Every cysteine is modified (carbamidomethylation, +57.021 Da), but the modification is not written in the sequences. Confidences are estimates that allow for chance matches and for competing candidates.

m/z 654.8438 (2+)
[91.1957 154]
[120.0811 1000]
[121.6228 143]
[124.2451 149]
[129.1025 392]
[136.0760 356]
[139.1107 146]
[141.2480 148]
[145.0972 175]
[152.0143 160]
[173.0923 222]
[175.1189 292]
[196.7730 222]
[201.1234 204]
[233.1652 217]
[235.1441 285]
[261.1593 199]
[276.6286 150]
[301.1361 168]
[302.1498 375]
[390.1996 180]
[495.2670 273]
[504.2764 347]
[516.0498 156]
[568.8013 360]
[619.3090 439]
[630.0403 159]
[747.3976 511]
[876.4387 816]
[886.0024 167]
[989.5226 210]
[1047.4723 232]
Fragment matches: 175.1189 y1 +R; 504.2764 y4 +ESI; 619.3090 y5 +D; 747.3976 y6 +K; 876.4387 y7 +E; 989.5226 y8 +L; 495.2670 y8(2+); 568.8013 y9(2+) +F; 173.0923 b2 +AT; 302.1498 b3-H2O; 145.0972 a2; 201.1234 SI internal; 233.1652 FL-CO internal; 261.1593 FL internal; 390.1996 FLE internal; 120.0811 immonium F
Candidates, best first:
- ATFLEKDESIR	99%
Matched intensity: 65% | Taxon: Dicentrarchus labrax

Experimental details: Species of origin: Dicentrarchus labrax. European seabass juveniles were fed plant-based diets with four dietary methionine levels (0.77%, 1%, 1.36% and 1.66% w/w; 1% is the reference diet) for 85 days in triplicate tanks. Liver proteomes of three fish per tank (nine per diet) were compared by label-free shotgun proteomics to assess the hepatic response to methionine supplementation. The sample was digested using trypsin. Acquired on Q Exactive.